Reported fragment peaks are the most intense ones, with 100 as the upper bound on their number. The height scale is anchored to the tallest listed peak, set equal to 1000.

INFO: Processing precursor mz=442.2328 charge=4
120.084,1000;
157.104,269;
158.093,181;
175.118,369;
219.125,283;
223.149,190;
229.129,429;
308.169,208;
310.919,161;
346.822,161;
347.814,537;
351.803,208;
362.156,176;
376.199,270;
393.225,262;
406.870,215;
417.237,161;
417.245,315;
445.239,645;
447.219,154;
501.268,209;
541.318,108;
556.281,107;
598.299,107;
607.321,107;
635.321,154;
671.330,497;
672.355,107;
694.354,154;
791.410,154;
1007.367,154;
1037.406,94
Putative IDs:
  HIGHVAGFGVPSDVFAR (99%)
Modifications: none | Molecular formula: C81H120N24O21 | Monoisotopic mass: 1764.9060 Da | Backbone bonds with an ion: 8 of 16 | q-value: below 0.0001 | Protein's organism: Corynebacterium glutamicum | Neutral mass: 1764.902 Da | Residues whose order the peaks leave open: H1-G3, V5-G7, F8-V10, D13-V14, F15-A16
Marked peaks: y1 (175.118); y3 (393.225); y5 (607.321); y6 (694.354); y7 (791.410); b3 (308.169); b4 (445.239); b7 (672.355); y1-NH3 (158.093); y2-NH3 (229.129); y3-NH3 (376.199); a4 (417.237)

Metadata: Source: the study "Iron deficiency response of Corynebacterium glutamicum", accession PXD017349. Derived from Corynebacterium glutamicum ATCC 13032. The sample: strain: ATCC 13032; genotype: wild type; material: cells; medium: glucose minimal medium; time: late exponential phase; treatment: regular iron; dose: 36 µM iron. Protease: trypsin. Run on TripleTOF 6600.